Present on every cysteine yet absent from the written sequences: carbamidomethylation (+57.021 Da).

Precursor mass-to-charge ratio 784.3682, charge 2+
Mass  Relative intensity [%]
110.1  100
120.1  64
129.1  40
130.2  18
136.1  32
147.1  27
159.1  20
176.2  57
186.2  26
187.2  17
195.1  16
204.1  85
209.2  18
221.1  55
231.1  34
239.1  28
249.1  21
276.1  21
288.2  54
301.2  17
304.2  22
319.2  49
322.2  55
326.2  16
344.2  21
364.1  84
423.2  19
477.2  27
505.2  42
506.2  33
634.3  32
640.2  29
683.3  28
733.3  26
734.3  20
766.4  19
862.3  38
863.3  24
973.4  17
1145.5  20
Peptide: LAHTTAMSDYLCGK, confident, 99%
Molecular formula: C66H106N18O22S2
Mass error: +3.1 ppm
Taxon: Salmonella phage
Neutral mass: 1566.722 Da
Order not shown by the fragments: L1-H3, T5-A6, M7-D9
Marked peaks:
| m/z | ion |
|---|---|
| 147.1 | y1 |
| 204.1 | y2 |
| 364.1 | y3 |
| 477.2 | y4 |
| 640.2 | y5 |
| 973.4 | y8 |
| 1145.5 | y10 |
| 322.2 | b3 |
| 423.2 | b4 |
| 129.1 | y1-H2O |
| 186.2 | y2-H2O |
| 304.2 | b3-H2O |
| 110.1 | immonium H |
| 136.1 | immonium Y |

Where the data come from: Sample origin: Salmonella phage SPN3US. The sample: material: cells; medium: M9CA medium with glucose. The proteins were cleaved with trypsin. The mass spectrometer was Orbitrap Fusion Lumos. Expect fragment mass errors of up to 0.5 m/z.